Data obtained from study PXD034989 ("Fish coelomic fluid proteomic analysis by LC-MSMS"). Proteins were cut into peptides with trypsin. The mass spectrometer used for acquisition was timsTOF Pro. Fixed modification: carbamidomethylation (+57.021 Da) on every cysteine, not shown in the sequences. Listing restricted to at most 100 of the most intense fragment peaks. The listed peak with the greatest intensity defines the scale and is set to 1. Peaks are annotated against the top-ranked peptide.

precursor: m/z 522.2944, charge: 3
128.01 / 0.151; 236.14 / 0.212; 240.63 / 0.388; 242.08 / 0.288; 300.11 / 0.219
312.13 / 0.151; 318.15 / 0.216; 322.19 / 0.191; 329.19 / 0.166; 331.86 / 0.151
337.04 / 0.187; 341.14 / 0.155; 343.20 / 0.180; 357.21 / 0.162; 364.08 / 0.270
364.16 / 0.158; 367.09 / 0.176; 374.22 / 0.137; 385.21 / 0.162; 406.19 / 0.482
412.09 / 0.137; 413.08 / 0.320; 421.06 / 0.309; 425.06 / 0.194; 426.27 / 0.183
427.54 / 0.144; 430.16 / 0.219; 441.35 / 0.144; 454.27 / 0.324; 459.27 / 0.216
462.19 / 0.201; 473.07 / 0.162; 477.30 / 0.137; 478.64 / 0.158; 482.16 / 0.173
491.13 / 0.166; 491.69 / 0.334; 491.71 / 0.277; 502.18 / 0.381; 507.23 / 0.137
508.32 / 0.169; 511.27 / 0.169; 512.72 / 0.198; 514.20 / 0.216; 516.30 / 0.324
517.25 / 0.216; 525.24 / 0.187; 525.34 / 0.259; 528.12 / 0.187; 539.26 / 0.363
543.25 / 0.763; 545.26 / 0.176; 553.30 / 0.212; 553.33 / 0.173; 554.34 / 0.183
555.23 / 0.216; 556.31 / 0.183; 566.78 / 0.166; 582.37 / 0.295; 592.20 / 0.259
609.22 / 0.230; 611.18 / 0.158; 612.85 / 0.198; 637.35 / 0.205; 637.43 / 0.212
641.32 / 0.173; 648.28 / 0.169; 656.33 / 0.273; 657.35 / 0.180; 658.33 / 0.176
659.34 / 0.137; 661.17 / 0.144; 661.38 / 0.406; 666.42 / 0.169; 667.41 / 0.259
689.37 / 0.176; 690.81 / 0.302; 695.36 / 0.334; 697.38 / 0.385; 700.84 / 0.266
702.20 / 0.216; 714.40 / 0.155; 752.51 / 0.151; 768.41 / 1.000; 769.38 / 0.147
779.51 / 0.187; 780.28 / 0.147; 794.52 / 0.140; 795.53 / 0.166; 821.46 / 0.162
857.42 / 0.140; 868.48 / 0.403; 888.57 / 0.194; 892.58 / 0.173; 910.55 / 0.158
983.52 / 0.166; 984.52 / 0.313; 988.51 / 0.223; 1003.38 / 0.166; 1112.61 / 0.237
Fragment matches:
- 406.19: y4
- 543.25: y5
- 656.33: y6
- 385.21: y7(2+)
- 868.48: y8
- 983.52: y9
- 556.31: y10(2+)
- 612.85: y11(2+)
- 661.38: y12(2+)
- 454.27: b4
- 582.37: b5
- 697.38: b6
- 525.24: y5-H2O
- 426.27: a4
Proposed peptides:
  DKPLKDVIIHDSGK - 99%
Modified residues: none; Chemical formula: C69H117N19O22; Cleavages seen: 9 of 13; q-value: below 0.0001; Precursor neutral mass: 1563.861 Da